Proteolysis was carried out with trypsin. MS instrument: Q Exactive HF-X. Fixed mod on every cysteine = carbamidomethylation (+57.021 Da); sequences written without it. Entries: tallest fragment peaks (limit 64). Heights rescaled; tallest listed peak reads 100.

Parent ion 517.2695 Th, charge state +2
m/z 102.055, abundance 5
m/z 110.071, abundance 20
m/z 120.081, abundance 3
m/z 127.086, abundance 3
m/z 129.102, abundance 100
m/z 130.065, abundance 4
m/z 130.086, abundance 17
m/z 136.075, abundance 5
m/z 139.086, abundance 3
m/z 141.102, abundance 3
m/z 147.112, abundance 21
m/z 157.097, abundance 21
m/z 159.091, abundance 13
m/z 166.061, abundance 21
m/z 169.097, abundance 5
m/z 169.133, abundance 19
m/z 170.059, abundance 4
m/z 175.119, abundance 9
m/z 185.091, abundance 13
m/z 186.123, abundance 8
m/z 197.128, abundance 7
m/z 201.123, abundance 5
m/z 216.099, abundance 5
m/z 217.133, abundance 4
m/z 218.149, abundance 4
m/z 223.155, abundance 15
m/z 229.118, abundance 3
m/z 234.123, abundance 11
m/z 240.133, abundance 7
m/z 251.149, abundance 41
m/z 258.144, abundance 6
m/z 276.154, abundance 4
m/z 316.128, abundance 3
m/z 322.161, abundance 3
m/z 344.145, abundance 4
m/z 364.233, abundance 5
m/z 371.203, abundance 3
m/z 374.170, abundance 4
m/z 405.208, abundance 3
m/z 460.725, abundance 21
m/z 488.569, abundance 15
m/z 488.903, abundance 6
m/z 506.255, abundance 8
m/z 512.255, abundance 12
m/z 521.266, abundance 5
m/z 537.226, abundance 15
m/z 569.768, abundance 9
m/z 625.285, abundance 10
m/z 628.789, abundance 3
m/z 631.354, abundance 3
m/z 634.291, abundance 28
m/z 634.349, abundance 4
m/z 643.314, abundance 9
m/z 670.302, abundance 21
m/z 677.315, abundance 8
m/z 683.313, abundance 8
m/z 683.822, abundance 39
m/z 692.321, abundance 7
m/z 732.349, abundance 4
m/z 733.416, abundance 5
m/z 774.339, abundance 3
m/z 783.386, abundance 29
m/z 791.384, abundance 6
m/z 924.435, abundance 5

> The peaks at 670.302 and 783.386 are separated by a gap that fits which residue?
The gap comes to 113.084. The residue that fits is leucine or isoleucine (L/I), residue mass 113.084.

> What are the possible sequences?
IHIGSSYEK (high, 99%)

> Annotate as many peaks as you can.
147.112: y1; 276.154: y2; 670.302: y6; 783.386: y7; 460.725: y8++; 251.149: b2; 364.233: b3; 129.102: y1-H2O; 130.086: y1-NH3; 258.144: y2-H2O; 223.155: a2; 102.055: imm(E); 110.071: imm(H); 136.075: imm(Y)

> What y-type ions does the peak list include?
y1, y2, y6, y7 and y8.

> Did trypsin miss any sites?
No.

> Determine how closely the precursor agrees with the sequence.
Theoretical m/z 517.2693; mass error +0.4 ppm.